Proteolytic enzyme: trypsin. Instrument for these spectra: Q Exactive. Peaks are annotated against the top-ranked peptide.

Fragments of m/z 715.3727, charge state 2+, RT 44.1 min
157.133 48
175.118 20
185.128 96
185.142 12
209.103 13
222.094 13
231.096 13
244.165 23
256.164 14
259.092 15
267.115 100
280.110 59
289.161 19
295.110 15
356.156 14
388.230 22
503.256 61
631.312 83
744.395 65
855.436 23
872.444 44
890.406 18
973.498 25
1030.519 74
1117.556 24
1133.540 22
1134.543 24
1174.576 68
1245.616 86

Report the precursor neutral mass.
M = (m/z − 1.00728) × 2 = 1428.731 Da.

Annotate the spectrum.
{"175.118": "y1 +R", "289.161": "y2 +N", "388.230": "y3 +V", "503.256": "y4 +D", "631.312": "y5 +Q", "744.395": "y6 +I", "872.444": "y7 +Q", "973.498": "y8 +T", "1030.519": "y9 +G", "1117.556": "y10 +S", "1174.576": "y11 +G", "1245.616": "y12 +A", "185.128": "b2 +IA", "256.164": "b3 +A", "855.436": "y7-17", "157.133": "a2"}

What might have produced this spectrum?
IAAGSGTQIQDVNR, probability 99%

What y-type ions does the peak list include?
y1, y2, y3, y4, y5, y6, y7, y8, y9, y10, y11 and y12.

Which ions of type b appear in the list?
b2 and b3.

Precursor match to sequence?
The deviation from the calculated m/z of 715.3733 is -0.9 ppm.

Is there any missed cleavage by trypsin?
No, none.